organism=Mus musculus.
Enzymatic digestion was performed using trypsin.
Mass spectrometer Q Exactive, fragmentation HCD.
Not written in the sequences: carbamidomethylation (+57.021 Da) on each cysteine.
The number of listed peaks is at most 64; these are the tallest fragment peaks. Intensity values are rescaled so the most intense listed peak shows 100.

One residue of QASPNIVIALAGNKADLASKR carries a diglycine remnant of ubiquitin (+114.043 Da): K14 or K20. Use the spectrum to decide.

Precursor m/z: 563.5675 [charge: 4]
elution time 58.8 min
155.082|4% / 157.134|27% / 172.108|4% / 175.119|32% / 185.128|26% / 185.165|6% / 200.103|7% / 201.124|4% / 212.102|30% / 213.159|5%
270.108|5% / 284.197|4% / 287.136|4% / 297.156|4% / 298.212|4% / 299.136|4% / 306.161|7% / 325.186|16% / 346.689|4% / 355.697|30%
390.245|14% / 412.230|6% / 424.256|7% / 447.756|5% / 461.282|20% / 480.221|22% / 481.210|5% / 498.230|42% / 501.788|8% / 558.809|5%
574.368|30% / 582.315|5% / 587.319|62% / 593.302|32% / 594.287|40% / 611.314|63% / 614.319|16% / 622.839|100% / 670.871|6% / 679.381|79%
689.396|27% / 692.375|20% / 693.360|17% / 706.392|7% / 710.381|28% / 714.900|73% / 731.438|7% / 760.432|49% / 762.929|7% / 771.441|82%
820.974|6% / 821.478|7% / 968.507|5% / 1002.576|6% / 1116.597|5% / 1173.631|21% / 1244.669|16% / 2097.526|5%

It sits on K14: QASPNIVIALAGNK(gg)ADLASKR. y4 at 461.282, y5 at 574.368 and y7 at 760.432 can be explained by K14 but not by K20.

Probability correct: 99%
Peak annotations: 175.12 -> y1; 390.25 -> y3; 461.28 -> y4; 574.37 -> y5; 689.40 -> y6; 760.43 -> y7; 1002.58 -> y8; 501.79 -> y8²⁺; 558.81 -> y9²⁺; 1173.63 -> y10; 587.32 -> y10²⁺; 1244.67 -> y11; 622.84 -> y11²⁺; 679.38 -> y12²⁺; 714.90 -> y13²⁺; 771.44 -> y14²⁺; 820.97 -> y15²⁺; 200.10 -> b2; 287.14 -> b3; 498.23 -> b5; 611.31 -> b6; 710.38 -> b7; 614.32 -> y11-NH3²⁺; 670.87 -> y12-NH3²⁺; 706.39 -> y13-NH3²⁺; 762.93 -> y14-NH3²⁺; 270.11 -> b3-NH3; 480.22 -> b5-H2O; 593.30 -> b6-H2O; 594.29 -> b6-NH3; 692.38 -> b7-H2O; 693.36 -> b7-NH3; 172.11 -> a2; 157.13 -> IA-CO internal; 185.13 -> IA internal; 185.17 -> IV-CO internal; 212.10 -> PN internal; 213.16 -> IV internal; 284.20 -> VIA internal; 298.21 -> IAL internal; 299.14 -> SPN internal; 325.19 -> PNI internal; 424.26 -> PNIV internal; 821.48 -> y15²⁺+i